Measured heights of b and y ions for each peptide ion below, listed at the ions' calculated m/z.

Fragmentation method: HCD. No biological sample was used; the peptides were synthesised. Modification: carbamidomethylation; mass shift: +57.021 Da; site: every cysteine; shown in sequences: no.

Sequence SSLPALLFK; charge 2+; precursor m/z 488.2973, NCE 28
147.113 25 = y1
175.071 93 = b2
288.155 18 = b3
294.181 61 = y2
344.723 389 = y6^2+
385.208 3 = b4
401.265 98 = y7^2+
407.265 53 = y3
520.349 41 = y4
569.329 3 = b6
591.386 66 = y5
688.439 999 = y6
801.523 94 = y7
888.555 15 = y8

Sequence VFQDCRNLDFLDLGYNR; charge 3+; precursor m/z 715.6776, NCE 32
175.119 148 = y1
247.144 233 = b2
289.162 44 = y2
375.203 40 = b3
452.225 136 = y3
460.706 36 = b7^2+
490.230 29 = b4
499.259 17 = y8^2+
509.247 744 = y4
574.761 142 = b9^2+
622.331 946 = y5
648.296 23 = b10^2+
737.358 999 = y6
748.386 39 = y12^2+
762.351 26 = b12^2+
806.361 53 = b6
828.402 451 = y13^2+
850.442 327 = y7
885.915 270 = y14^2+
920.404 96 = b7
949.944 627 = y15^2+
997.510 312 = y8
1023.479 231 = y16^2+
1033.488 52 = b8
1112.537 153 = y9
1148.515 352 = b9
1225.621 21 = y10
1295.584 121 = b10
1339.664 14 = y11
1408.668 17 = b11
1523.695 39 = b12

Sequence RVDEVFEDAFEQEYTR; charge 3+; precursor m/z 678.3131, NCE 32
175.119 193 = y1
220.119 8 = y3^2+
250.627 4 = b4^2+
256.177 18 = b2
276.167 225 = y2
300.161 8 = b5^2+
348.669 19 = y5^2+
371.204 131 = b3
373.695 36 = b6^2+
438.217 56 = b7^2+
439.230 360 = y3
486.725 51 = y7^2+
495.730 74 = b8^2+
500.246 350 = b4
522.243 8 = y8^2+
531.249 26 = b9^2+
568.273 397 = y4
599.315 999 = b5
604.783 6 = b10^2+
669.304 11 = b11^2+
696.331 742 = y5
746.383 531 = b6
797.855 9 = b13^2+
825.374 790 = y6
875.426 175 = b7
972.442 568 = y7
990.453 801 = b8
1043.479 163 = y8
1061.490 577 = b9
1158.506 153 = y9
1208.558 100 = b10
1287.549 48 = y10
1337.601 48 = b11
1434.617 6 = y11

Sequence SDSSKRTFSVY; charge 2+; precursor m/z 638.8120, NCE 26
182.081 190 = y1
203.066 158 = b2
253.116 12 = b5^2+
281.150 108 = y2
290.098 46 = b3
368.182 21 = y3
377.130 9 = b4
450.751 6 = y7^2+
455.225 81 = b8^2+
494.267 46 = y8^2+
498.741 218 = b9^2+
515.250 8 = y4
537.783 669 = y9^2+
548.275 999 = b10^2+
595.296 78 = y10^2+
661.326 46 = b6
762.374 36 = b7
772.399 79 = y6
900.494 43 = y7
909.442 118 = b8
987.526 56 = y8
996.474 103 = b9
1074.558 54 = y9
1095.543 112 = b10

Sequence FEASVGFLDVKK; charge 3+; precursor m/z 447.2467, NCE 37
147.113 349 = y1
187.642 20 = y3^2+
245.155 24 = y4^2+
275.208 987 = y2
277.118 773 = b2
301.697 45 = y5^2+
348.155 202 = b3
374.276 599 = y3
375.231 24 = y6^2+
403.742 57 = y7^2+
435.187 91 = b4
453.276 46 = y8^2+
489.303 706 = y4
591.277 17 = b6
602.387 554 = y5
749.456 187 = y6
806.477 999 = y7
905.545 131 = y8
992.578 99 = y9

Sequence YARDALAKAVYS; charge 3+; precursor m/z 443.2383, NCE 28
106.050 999 = y1
235.108 31 = b2
253.622 58 = b4^2+
269.113 257 = y2
289.140 78 = b5^2+
345.682 22 = b6^2+
391.209 53 = b3
445.248 257 = b8^2+
480.767 850 = b9^2+
506.236 124 = b4
530.301 938 = b10^2+
547.304 45 = y10^2+
567.314 100 = y5
577.273 501 = b5
582.822 160 = y11^2+
611.833 130 = b11^2+
638.351 275 = y6
690.357 304 = b6
761.394 523 = b7
889.489 195 = b8
960.526 42 = b9
1059.595 13 = b10